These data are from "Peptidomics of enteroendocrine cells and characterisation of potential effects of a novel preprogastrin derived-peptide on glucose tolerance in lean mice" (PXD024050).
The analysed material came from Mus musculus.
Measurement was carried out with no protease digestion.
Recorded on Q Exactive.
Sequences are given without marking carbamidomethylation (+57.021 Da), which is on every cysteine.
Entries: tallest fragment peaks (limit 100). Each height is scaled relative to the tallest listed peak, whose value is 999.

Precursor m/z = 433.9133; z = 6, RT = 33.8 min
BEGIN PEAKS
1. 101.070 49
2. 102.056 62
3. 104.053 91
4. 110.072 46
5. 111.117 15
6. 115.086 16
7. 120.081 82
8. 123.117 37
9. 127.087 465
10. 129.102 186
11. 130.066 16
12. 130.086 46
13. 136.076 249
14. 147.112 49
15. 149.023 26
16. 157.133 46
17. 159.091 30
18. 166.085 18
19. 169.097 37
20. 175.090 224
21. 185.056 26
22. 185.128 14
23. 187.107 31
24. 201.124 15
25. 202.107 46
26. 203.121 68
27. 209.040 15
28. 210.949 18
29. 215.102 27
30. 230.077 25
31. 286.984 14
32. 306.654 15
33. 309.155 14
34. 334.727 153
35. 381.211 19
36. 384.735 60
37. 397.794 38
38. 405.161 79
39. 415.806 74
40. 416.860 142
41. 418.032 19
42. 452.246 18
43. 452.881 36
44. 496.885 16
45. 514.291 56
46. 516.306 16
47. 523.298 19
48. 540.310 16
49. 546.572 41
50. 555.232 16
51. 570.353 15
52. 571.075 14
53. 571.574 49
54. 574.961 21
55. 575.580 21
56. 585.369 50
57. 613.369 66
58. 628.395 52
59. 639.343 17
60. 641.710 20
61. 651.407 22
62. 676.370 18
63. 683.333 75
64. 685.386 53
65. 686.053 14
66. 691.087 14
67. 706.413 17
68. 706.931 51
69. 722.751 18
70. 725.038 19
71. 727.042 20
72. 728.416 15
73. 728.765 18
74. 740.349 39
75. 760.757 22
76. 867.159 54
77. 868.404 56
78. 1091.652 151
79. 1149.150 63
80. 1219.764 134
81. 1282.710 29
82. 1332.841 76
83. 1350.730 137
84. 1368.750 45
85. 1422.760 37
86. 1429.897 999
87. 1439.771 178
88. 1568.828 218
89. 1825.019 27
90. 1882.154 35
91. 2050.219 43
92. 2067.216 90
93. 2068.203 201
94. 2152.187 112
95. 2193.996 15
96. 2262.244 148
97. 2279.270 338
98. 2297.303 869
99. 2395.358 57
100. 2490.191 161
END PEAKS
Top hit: AMVDNWRPAQPLKNRKIKASFK
Confidence in the match: 90%
Calculated monoisotopic mass: 2597.4377 Da
Intensity explained: 49%
Cleavages seen: 10 of 21
Species: Mus musculus
Precursor neutral mass: 2597.436 Da
Fragment matches:
imm Q 101.070
imm M 104.053
imm F 120.081
y1-H2O 129.102
y1-NH3 130.086
y1 147.112
imm W 159.091
PA internal 169.097
a2 175.090
VD-CO internal 187.107
VD internal 215.102
DN internal 230.077
y3 381.211
y4 452.246
y12-NH3 2+ 706.931
y9 1091.652
y19 2+ 1149.150
y10 1219.764
y11 1332.841
y12 1429.897
y16 1882.154
y17-H2O 2050.219
y17 2068.203
y19-H2O 2279.270
y19 2297.303